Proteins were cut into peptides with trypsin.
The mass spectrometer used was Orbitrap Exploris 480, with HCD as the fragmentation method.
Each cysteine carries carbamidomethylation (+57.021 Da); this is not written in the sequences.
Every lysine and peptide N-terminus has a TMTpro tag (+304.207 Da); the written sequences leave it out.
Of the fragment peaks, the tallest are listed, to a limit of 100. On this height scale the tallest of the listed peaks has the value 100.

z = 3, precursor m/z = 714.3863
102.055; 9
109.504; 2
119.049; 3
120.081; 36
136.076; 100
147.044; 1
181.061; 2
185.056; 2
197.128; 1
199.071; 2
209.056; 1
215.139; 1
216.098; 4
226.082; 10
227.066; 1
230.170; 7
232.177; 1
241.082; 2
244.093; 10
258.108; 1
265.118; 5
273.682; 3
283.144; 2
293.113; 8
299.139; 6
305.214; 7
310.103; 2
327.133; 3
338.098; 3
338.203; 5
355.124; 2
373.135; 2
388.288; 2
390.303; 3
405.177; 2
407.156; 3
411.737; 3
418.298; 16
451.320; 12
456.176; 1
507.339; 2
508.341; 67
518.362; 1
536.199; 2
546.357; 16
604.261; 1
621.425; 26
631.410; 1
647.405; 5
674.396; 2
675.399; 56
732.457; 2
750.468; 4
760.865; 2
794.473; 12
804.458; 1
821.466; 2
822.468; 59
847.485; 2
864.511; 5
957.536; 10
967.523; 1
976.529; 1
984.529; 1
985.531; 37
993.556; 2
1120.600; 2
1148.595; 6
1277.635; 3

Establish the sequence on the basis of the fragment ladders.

The precursor's neutral mass is 2140.137 Da, given m/z 714.3863 and charge 3+.

Take water plus a proton (19.018) as the start and read the y series from the C-terminus:
y1 451.320: +432.302 = K(+304.21)
y2 508.341: +57.021 = G
y3 621.425: +113.084 = L/I
y4 750.468: +129.043 = E
y5 864.511: +114.043 = N
y6 993.556: +129.045 = E
From: last y ion; to: whole peptide (MH+); difference: 1147.59 = unidentified residues

b ions: N-terminus first, starting mass one proton (1.007):
b1 418.298: +417.291 = L/I with the terminal +304.21
b2 546.357: +128.059 = Q
b3 675.399: +129.042 = E
b4 822.468: +147.069 = F
b5 985.531: +163.063 = Y
b6 1148.595: +163.064 = Y
b7 1277.635: +129.040 = E

Sequence matched: LQEFYYENELGK (theoretical mass 2140.134 Da). The steps do not tell L from I, so the letters chosen there are not shown by the ladders.

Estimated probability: 99%
Matched peaks: y1 (451.320); y2 (508.341); y3 (621.425); y4 (750.468); y5 (864.511); y6 (993.556); b1 (418.298); b2 (546.357); b3 (675.399); b4 (822.468); b5 (985.531); b6 (1148.595); b7 (1277.635); y4-H2O (732.457); y5-NH3 (847.485); y6-NH3 (976.529); b4-H2O (804.458); b5-H2O (967.523); a1 (390.303); a2 (518.362); a3 (647.405); a4 (794.473); a5 (957.536); a6 (1120.600); int EN-CO (216.098); int EN-H2O (226.082); int EN (244.093); int QE (258.108); int YE-CO (265.118); int YE (293.113); int YY-CO (299.139); int YY (327.133); int ENE-H2O (355.124); int ENE (373.135); int QEF (405.177); int YEN (407.156); int YYE (456.176); int YENE (536.199); Imm-E (102.055); Imm-F (120.081); Imm-Y (136.076); tag ion (305.214)